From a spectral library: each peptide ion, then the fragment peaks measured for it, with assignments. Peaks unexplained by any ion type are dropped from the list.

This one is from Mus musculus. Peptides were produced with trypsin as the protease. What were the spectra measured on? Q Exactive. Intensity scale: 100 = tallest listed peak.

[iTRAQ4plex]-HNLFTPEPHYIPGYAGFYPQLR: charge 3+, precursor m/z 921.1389
110.071 36 immonium H
120.081 8 immonium F
136.076 15 immonium Y
145.109 9 whole tag
155.082 9 int. PG
175.119 17 y1
199.108 8 int. TP
207.124 65 int. PH-CO
226.119 20 int. PQ
227.103 19 int. PE
235.119 72 int. PH
271.176 4 y2-NH3
273.135 5 int. HY-CO
282.168 12 b1
301.129 6 int. HY
318.144 13 int. PGY
324.155 25 int. PEP
339.202 9 int. PQL
370.205 5 b5-H2O 2+
379.210 6 b5 2+
389.182 10 int. YPQ
396.211 31 b2
398.182 17 int. PHY
446.204 6 int. PGYAG
461.214 7 int. PEPH
481.301 15 a3
492.259 6 b7 2+
496.288 25 y4-NH3
509.295 46 b3
513.314 21 y4
540.784 5 b8 2+
593.272 14 int. PGYAGF
609.313 15 b9 2+
628.369 13 a4
656.364 42 b4
659.351 8 y5-NH3
676.379 7 y5
739.402 59 b5-H2O
757.412 37 b5
880.467 14 y7
951.505 12 y8
955.513 6 a7
983.507 47 b7
1114.565 4 y9
1171.590 10 y10
1251.620 6 y11-NH3
1268.642 100 y11
1381.726 14 y12
1544.789 8 y13
How sure: confident

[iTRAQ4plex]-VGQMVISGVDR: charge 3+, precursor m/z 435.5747
104.053 13 immonium M
145.108 31 whole tag
158.092 18 y1-NH3
175.119 79 y1
244.129 5 int. SGV
244.178 7 b1
273.119 16 y2-NH3
301.198 8 b2
401.264 16 a3
429.257 100 b3
446.235 24 y4
532.304 18 a4
533.267 61 y5
560.299 59 b4
631.373 5 a5
646.352 38 y6
659.370 11 b5
How sure: confident

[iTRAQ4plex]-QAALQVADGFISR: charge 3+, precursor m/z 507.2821
101.071 12 immonium Q
120.081 19 immonium F
145.109 13 whole tag
158.093 5 y1-NH3
175.119 27 y1
244.093 4 int. ADG
245.124 10 y2-NH3
262.151 12 y2
273.168 12 b1
320.124 10 int. DGF
344.205 17 b2
358.208 5 y3-NH3
375.235 16 y3
387.248 9 a3
415.242 100 b3
500.332 13 a4
501.281 5 precursor-H2O 3+
522.303 9 y4
528.327 73 b4
561.316 7 y5-H2O
579.325 81 y5
628.390 7 a5
656.386 71 b5
676.342 5 y6-H2O
694.352 52 y6
747.380 7 y7-H2O
755.454 6 b6
765.389 50 y7
864.458 19 y8
How sure: confident

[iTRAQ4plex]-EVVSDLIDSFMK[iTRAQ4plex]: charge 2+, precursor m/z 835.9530
102.055 7 immonium E
120.081 28 immonium F
145.108 32 whole tag
201.123 7 int. DL-CO
229.118 8 int. DL
246.157 38 a1
274.152 100 b1
291.215 82 y1
302.134 6 int. VSD
316.149 9 int. SDL
345.225 16 a2
373.220 84 b2
422.255 60 y2
444.293 13 a3
472.289 38 b3
541.311 9 b4-H2O
559.320 6 b4
569.324 28 y3
638.344 6 y4-H2O
656.355 72 y4
674.348 67 b5
771.383 35 y5
787.434 20 b6
884.464 16 y6
997.547 16 y7
1015.541 6 b8
1112.573 7 y8
1199.610 17 y9
1298.679 9 y10
How sure: confident